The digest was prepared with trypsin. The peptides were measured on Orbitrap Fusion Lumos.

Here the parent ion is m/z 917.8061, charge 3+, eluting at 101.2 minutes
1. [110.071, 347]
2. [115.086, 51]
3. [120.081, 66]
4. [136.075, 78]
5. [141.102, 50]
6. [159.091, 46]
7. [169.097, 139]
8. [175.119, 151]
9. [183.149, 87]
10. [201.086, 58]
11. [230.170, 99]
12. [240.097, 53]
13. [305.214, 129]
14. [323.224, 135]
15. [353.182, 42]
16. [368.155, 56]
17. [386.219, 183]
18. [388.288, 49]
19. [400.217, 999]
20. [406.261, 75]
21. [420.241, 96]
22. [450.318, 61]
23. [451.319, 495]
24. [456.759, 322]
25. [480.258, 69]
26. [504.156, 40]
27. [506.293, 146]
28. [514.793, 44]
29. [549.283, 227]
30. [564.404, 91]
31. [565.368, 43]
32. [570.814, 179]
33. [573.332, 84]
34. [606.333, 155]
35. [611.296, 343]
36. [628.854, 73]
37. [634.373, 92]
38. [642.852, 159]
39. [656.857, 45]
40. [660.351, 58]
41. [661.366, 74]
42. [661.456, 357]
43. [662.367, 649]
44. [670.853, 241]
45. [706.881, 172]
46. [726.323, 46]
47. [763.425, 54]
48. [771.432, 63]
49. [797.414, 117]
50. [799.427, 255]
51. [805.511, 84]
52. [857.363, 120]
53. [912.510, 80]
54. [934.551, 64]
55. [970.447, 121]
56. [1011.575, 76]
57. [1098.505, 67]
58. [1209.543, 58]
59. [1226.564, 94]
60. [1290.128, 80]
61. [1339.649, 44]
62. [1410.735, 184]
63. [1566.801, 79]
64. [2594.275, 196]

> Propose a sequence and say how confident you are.
(+304.21)-REPQVNQQQLQQLMDMGFTR [confident]

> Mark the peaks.
120.08  imm. F
175.12  y1
305.21  cleaved tag
480.26  y4
514.79  b6++
573.33  b2-NH3
611.30  y5
642.85  b8++
706.88  b9++
726.32  y6
763.43  b10++
857.36  y7
970.45  y8
1098.51  y9
1209.54  y10-NH3
1226.56  y10
1339.65  y11

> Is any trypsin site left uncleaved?
Yes, 1; the enzyme did not cut after R1.

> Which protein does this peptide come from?
E3 ubiquitin-protein ligase HUWE1 (Huwe1, Q7TMY8), residues 1313 to 1332.

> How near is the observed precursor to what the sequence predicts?
The theoretical value, m/z 917.8045, yields a relative error of +1.7 ppm.

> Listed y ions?
y1, y4, y5, y6, y7, y8, y9, y10 and y11.